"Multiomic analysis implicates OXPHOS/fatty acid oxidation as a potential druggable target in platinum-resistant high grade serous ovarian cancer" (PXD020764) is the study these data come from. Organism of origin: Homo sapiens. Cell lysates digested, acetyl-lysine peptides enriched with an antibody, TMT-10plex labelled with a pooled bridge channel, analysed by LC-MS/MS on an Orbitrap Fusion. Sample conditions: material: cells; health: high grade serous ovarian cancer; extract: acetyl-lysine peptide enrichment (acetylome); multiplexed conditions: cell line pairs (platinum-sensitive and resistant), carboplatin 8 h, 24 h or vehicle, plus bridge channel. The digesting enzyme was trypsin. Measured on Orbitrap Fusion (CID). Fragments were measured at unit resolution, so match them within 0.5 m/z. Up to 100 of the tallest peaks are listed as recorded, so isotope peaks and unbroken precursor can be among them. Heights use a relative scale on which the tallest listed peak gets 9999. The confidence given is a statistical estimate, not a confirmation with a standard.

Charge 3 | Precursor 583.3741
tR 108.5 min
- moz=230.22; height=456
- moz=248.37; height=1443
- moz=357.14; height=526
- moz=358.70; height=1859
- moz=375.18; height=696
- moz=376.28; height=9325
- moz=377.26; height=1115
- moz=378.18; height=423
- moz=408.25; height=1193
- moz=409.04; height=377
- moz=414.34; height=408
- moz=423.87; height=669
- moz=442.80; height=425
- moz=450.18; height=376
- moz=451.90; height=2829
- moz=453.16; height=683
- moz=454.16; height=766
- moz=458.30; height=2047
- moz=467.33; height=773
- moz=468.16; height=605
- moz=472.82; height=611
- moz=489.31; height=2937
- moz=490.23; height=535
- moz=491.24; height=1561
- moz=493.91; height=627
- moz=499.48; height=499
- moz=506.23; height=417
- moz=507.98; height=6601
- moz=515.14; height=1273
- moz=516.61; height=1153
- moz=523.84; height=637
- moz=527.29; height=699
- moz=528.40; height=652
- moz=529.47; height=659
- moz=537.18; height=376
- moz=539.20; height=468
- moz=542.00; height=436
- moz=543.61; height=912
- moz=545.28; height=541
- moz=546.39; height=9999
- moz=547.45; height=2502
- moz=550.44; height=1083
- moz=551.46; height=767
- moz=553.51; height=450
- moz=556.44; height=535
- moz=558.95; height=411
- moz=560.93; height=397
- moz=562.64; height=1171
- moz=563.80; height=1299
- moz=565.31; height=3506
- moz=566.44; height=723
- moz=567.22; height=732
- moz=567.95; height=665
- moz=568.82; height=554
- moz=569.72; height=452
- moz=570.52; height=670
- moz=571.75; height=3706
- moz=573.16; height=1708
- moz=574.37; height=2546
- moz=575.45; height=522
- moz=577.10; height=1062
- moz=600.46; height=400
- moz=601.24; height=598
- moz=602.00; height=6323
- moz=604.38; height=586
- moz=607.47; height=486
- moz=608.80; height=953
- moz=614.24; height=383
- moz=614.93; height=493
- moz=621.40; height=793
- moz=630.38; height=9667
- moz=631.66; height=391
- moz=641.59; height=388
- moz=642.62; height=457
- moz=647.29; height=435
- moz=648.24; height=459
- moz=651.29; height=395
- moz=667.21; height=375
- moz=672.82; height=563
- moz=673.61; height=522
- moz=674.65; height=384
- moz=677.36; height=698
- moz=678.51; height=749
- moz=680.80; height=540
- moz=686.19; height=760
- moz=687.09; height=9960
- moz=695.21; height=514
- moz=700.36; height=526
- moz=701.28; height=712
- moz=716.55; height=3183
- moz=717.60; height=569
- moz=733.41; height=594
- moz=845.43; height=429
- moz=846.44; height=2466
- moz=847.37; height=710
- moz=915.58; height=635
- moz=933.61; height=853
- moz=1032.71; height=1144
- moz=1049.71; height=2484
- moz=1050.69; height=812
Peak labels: 546.39 [y3+], 687.09 [b10++], 630.38 [b9++], 376.28 [y1+], 507.98 [b7-H2O++ or y7++], 602.00 [b8++], 565.31 [y8++], 716.55 [y4+], 489.31 [y2+], 451.90 [y6++], 547.45 [y3+ 13C], 846.44 [b5+], 458.30 [b6-H2O++], 408.25 [y5++], 1032.71 [b7+], 377.26 [y1+ 13C], 933.61 [b6+], 847.37 [b5+ 13C], 733.41 [b4+], 717.60 [y4+ 13C], 490.23 [y2+ 13C]
Proposed peptides:
1) [TMT6plex]-NLYIISVK[Acetyl]GIK[TMT6plex] - very high
Modifications: a TMT 6/10/11-plex tag on the N-terminus, acetylation on K8 and a TMT 6/10/11-plex tag on K11
Molecular formula: C77[13C]8H144N16[15N]2O20
Calculated monoisotopic mass: 1747.1013 Da
Explained intensity: 57%
Bond coverage: 8 of 10
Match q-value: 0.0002
Source protein: Large ribosomal subunit protein uL14 (RPL23, P62829)
Position in protein: 36-46
Protein's organism: Homo sapiens
Neutral mass: 1747.100 Da